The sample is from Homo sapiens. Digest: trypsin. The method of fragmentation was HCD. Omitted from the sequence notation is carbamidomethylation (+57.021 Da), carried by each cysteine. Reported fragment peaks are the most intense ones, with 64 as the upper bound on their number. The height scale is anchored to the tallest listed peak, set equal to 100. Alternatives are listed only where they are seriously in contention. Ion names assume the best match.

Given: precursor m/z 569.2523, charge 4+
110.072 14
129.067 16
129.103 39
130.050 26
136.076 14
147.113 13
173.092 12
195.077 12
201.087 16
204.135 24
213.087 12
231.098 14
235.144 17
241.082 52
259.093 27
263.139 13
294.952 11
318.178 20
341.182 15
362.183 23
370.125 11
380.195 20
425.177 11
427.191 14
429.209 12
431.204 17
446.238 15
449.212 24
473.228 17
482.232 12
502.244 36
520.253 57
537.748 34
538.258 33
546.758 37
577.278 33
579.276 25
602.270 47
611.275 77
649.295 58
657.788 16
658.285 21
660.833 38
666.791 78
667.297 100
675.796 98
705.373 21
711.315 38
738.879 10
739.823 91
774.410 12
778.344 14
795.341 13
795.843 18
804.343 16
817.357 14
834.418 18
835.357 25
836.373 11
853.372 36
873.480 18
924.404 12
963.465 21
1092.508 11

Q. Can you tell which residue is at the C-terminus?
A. K = lysine.

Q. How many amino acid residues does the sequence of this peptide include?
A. The peptide is 20 residues long.

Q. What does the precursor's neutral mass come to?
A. 2272.980 Da, calculated as (m/z − 1.00728) × 4.

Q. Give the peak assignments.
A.
ion	m/z
y1	147.113
y2	204.135
y3	318.178
y4	446.238
y5	577.278
y6	705.373
y7	834.418
y8	963.465
y8²⁺	482.232
y9	1092.508
y9²⁺	546.758
y10²⁺	611.275
y11²⁺	675.796
y12²⁺	711.315
y13²⁺	739.823
y14²⁺	804.343
b3	380.195
b5	538.258
b6	667.297
b8	853.372
b8²⁺	427.191
b9	924.404
y1-H2O	129.103
y4-NH3	429.209
y8-H2O²⁺	473.228
y9-H2O²⁺	537.748
y10-H2O²⁺	602.270
y11-H2O²⁺	666.791
y14-H2O²⁺	795.341
y14-NH3²⁺	795.843
b3-H2O	362.183
b4-H2O	449.212
b5-H2O	520.253
b6-H2O	649.295
b7-H2O	778.344
b8-H2O	835.357
internal-GA	129.067
internal-AE-CO	173.092
internal-AE	201.087
internal-EE-CO	231.098
internal-EE-H2O	241.082
internal-EE	259.093
internal-HSAE	425.177
internal-KMQN	502.244
immonium H	110.072

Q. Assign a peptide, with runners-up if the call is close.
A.
1. ELHSAEEGAEEEEEKMQNGK - confident